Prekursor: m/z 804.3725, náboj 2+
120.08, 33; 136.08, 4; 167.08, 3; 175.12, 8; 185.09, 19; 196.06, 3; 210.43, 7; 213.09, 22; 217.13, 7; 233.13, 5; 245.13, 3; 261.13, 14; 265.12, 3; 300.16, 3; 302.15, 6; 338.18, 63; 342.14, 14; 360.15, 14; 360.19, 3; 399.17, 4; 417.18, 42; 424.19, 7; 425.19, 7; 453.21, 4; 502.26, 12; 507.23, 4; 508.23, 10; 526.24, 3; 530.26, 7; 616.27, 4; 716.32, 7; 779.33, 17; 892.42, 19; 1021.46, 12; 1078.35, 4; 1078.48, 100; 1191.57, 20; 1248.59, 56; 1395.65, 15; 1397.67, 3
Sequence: DPFGIGEIYYDYR
Confidence: 99%
Mass error: +0.0 ppm
Cleavages seen: 11 of 12
Protein's organism: Candidatus Nitrosocaldus
Observed mass: 1606.730 Da
Order taken from the database: D1-P2
Peak identities:
  120.08 imm(F)
  136.08 imm(Y)
  175.12 y1
  185.09 a2
  213.09 b2
  217.13 internal-PF-CO
  245.13 internal-PF
  300.16 internal-IGE
  302.15 internal-PFG
  338.18 y2
  342.14 b3-H2O
  360.15 b3
  399.17 b4-H2O
  417.18 b4
  453.21 y3
  502.26 a5
  530.26 b5
  616.27 y4
  716.32 b7
  779.33 y5
  892.42 y6
  1021.46 y7
  1078.48 y8
  1191.57 y9
  1248.59 y10
  1395.65 y11

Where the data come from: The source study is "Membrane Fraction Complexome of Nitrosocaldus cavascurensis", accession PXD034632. The sample is from Candidatus Nitrosocaldus cavascurensis. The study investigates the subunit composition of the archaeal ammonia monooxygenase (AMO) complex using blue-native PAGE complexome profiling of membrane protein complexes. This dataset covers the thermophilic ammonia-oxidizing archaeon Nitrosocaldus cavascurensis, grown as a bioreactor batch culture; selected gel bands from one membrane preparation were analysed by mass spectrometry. Experimental condition: material: cell membrane fraction; medium: freshwater medium with 1 mM ammonium chloride and 1 mM pyruvate; setting: bioreactor batch culture at 68 °C, pH 7.0; extract: n-dodecyl-beta-D-maltoside solubilized membrane proteins, blue-native PAGE gel bands. The digestion used trypsin. The peptides were measured on Q Exactive HF. Note that fragments of known charge are reported as if singly charged.